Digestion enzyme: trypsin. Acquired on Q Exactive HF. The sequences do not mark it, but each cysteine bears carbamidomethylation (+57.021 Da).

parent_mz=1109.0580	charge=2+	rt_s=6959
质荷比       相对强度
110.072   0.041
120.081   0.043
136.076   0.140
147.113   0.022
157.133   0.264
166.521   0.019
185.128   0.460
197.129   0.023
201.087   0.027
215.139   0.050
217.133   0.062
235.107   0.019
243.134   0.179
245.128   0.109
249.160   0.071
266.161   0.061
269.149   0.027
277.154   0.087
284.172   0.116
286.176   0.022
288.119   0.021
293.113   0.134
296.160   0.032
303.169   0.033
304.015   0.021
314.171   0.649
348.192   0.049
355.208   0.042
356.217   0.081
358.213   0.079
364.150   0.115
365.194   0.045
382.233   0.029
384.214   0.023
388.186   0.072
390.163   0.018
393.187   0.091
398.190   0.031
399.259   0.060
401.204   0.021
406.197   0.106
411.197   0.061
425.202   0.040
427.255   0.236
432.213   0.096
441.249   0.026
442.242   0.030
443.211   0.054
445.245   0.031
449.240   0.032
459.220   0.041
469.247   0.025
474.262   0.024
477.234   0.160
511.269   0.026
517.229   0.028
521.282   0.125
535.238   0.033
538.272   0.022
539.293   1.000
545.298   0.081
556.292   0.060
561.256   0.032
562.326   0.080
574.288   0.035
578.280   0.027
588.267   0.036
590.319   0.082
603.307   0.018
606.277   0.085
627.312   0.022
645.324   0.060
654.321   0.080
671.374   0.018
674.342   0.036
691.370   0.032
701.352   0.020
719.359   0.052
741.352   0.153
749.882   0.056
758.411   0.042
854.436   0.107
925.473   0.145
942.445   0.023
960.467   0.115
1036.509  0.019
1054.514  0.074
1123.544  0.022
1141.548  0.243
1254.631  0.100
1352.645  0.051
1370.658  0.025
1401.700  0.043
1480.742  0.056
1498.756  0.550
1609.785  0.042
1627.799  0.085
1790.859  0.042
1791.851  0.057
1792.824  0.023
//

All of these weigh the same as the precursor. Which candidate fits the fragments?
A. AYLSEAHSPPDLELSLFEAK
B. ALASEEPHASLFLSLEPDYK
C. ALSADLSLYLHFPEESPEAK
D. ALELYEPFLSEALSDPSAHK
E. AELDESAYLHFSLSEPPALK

ALELYEPFLSEALSDPSAHK, listed as D.

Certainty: confident
Annotated peaks: 110.07 -> imm. H | 120.08 -> imm. F | 136.08 -> imm. Y | 147.11 -> y1 | 157.13 -> a2 | 185.13 -> b2 | 201.09 -> internal EA | 215.14 -> internal LE-28 | 217.13 -> internal PF-28 | 243.13 -> internal LE | 245.13 -> internal PF | 249.16 -> internal LY-28 | 266.16 -> y2-18 | 277.15 -> internal LY | 284.17 -> y2 | 286.18 -> a3 | 288.12 -> internal SEA | 293.11 -> internal YE | 296.16 -> b3-18 | 314.17 -> b3 | 348.19 -> internal FLS | 355.21 -> y3 | 356.22 -> internal LEL | 358.21 -> internal PFL | 388.19 -> internal ELY-18 | 390.16 -> internal YEP | 393.19 -> internal PSAH | 399.26 -> a4 | 401.20 -> internal LSEA | 406.20 -> internal ELY | 427.26 -> b4 | 442.24 -> y4 | 445.25 -> internal PFLS | 477.23 -> internal FLSE | 521.28 -> y5-18 | 535.24 -> internal ELYE | 539.29 -> y5 | 562.33 -> a5 | 574.29 -> internal PFLSE | 590.32 -> b5 | 645.32 -> internal PFLSEA | 654.32 -> y6 | 691.37 -> a6 | 701.35 -> y13^2 | 719.36 -> b6 | 741.35 -> y7 | 749.88 -> y14^2 | 854.44 -> y8 | 925.47 -> y9 | 1036.51 -> y10-18 | 1054.51 -> y10 | 1123.54 -> y11-18 | 1141.55 -> y11 | 1254.63 -> y12 | 1401.70 -> y13 | 1480.74 -> y14-18 | 1498.76 -> y14 | 1609.79 -> y15-18 | 1627.80 -> y15 | 1790.86 -> y16 | 1791.85 -> y16 iso1